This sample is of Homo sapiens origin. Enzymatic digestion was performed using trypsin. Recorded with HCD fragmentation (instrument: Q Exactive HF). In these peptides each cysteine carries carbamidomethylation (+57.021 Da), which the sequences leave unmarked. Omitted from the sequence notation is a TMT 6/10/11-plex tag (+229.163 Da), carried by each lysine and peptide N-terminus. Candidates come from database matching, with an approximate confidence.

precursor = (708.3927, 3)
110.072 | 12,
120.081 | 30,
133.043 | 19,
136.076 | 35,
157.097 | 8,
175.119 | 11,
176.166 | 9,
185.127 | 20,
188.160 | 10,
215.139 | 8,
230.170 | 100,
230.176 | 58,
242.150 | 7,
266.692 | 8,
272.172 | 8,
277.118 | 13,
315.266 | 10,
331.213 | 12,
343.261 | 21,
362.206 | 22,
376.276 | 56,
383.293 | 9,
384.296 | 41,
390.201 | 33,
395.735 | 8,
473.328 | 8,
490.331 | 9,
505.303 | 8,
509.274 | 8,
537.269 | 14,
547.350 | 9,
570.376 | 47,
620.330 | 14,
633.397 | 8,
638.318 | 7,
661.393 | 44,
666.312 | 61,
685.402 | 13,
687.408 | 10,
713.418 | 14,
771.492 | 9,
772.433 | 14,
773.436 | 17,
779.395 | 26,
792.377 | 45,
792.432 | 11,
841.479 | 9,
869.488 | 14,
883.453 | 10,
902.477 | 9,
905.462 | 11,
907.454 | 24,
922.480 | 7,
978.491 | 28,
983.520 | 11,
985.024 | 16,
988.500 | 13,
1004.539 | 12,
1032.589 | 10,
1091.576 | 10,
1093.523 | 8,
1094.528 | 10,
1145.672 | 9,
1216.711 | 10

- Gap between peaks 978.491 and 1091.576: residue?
  The spacing of 113.085 matches leucine or isoleucine (L/I), whose residue mass is 113.084.

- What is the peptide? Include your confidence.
  - CFELQALLEEERK, probability 0.99

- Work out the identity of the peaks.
  y1 at 376.276 | y2 2+ at 266.692 | y3 2+ at 331.213 | y4 2+ at 395.735 | y6 at 1032.589 | y7 at 1145.672 | y8 at 1216.711 | b1 at 390.201 | b2 at 537.269 | b3 at 666.312 | b4 at 779.395 | b5 at 907.454 | b6 at 978.491 | b7 at 1091.576 | y4-NH3 at 773.436 | y5-NH3 at 902.477 | a1 at 362.206 | a2 at 509.274 | a3 at 638.318 | imm. F at 120.081 | imm. C(cam) at 133.043 | intact tag at 230.170

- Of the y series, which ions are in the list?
  y1, y2, y3, y4, y6, y7 and y8.

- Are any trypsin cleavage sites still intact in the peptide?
  1, C-terminal to R12.

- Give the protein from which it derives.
  Sarcolemmal membrane-associated protein (SLMAP, Q14BN4), residues 520 to 532.